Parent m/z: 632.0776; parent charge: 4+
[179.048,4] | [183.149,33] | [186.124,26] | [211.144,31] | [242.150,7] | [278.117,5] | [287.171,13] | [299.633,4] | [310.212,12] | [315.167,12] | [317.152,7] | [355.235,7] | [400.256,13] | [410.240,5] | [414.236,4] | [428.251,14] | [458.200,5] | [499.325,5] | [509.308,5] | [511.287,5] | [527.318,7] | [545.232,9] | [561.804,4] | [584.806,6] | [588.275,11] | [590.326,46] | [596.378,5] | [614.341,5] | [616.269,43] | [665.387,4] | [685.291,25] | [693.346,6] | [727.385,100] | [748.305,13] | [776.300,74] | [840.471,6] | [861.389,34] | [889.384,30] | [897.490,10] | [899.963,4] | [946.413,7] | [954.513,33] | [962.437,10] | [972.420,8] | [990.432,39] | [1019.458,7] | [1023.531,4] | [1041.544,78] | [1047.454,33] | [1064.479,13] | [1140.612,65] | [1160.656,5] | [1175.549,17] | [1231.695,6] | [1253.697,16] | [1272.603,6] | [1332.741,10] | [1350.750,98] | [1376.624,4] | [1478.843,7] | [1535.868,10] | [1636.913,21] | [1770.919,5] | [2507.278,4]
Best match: DRDASAC(cam)ITGKPIVSGGIHGRVSAT
Match probability: 98%
Elemental formula: C104H177N35O36S | Calculated monoisotopic mass: 2524.2816 Da | Error: -0.1 ppm | Share of listed intensity explained: 86% | Cleavages seen: 16 of 24 | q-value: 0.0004 | Observed mass: 2524.281 Da | Order not shown by the fragments: D1-A4, G20-T25
Explained peaks:
[179.048,4] "?" | [183.149,33] "PI-CO internal" | [186.124,26] "GK internal" | [211.144,31] "PI internal" | [242.150,7] "?" | [278.117,5] "?" | [287.171,13] "TGK internal" | [299.633,4] "b6-H2O(2+)" | [310.212,12] "PIV internal" | [315.167,12] "SGGI internal" | [317.152,7] "?" | [355.235,7] "?" | [400.256,13] "ITGK internal" | [410.240,5] "?" | [414.236,4] "?" | [428.251,14] "?" | [458.200,5] "b4" | [499.325,5] "?" | [509.308,5] "?" | [511.287,5] "PIVSGG internal" | [527.318,7] "?" | [545.232,9] "b5" | [561.804,4] "y12-H2O(2+)" | [584.806,6] "?" | [588.275,11] "b11(2+)" | [590.326,46] "y6" | [596.378,5] "?" | [614.341,5] "?" | [616.269,43] "b6" | [665.387,4] "?" | [685.291,25] "?" | [693.346,6] "b13(2+)" | [727.385,100] "y7" | [748.305,13] "a7" | [776.300,74] "b7" | [840.471,6] "y8" | [861.389,34] "a8" | [889.384,30] "b8" | [897.490,10] "y9" | [899.963,4] "b18(2+)" | [946.413,7] "?" | [954.513,33] "y10" | [962.437,10] "a9" | [972.420,8] "b9-H2O" | [990.432,39] "b9" | [1019.458,7] "a10" | [1023.531,4] "y11-H2O" | [1041.544,78] "y11" | [1047.454,33] "b10" | [1064.479,13] "?" | [1140.612,65] "y12" | [1160.656,5] "?" | [1175.549,17] "b11" | [1231.695,6] "?" | [1253.697,16] "y13" | [1272.603,6] "b12" | [1332.741,10] "y14-H2O" | [1350.750,98] "y14" | [1376.624,4] "?" | [1478.843,7] "y15" | [1535.868,10] "y16" | [1636.913,21] "y17" | [1770.919,5] "?" | [2507.278,4] "?"

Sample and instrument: The sample originates from Caenorhabditis elegans. The sample: strain: syp-4::ha(ie29); gfp::cosa-1(meIs8); genotype: HA-tagged SYP-4, GFP-tagged COSA-1; material: meiotic nuclei from germline; time: young adult (48 hours after L1); medium: peptone-enriched nematode growth medium with E. coli OP50; treatment: bait: anti-HA antibody (SYP-4::HA); extract: anti-HA immunoprecipitation, in-gel digestion. Cleavage enzyme: chymotrypsin.